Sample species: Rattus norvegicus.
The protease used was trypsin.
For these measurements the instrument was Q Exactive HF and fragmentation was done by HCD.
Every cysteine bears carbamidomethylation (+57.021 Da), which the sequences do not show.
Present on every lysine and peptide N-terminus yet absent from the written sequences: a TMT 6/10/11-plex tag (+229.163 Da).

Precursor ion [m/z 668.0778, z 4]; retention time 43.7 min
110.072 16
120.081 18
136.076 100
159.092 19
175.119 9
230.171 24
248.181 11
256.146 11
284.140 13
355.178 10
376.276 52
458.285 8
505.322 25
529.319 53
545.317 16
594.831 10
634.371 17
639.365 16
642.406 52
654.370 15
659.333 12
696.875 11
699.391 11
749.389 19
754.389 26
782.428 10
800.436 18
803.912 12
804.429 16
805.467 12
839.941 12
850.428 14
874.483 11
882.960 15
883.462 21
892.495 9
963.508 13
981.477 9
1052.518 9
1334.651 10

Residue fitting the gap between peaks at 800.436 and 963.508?
The distance between the peaks is 163.072, which fits the residue mass of tyrosine (Y), 163.063.

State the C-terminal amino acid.
It is lysine (K).

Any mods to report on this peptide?
Modifications to report: none.

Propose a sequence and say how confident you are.
VESPGTYQQDPWAMTDEEK - 0.99

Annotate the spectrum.
376.276 y1+ | 505.322 y2+ | 634.371 y3+ | 749.389 y4+ | 850.428 y5+ | 981.477 y6+ | 1052.518 y7+ | 458.285 b2+ | 545.317 b3+ | 699.391 b5+ | 800.436 b6+ | 963.508 b7+ | 1334.651 b10+ | 659.333 y9-H2O++ | 782.428 b6-H2O+ | 256.146 int. PW-CO | 284.140 int. PW | 355.178 int. PWA | 136.076 immonium Y | 159.092 immonium W | 230.171 cleaved tag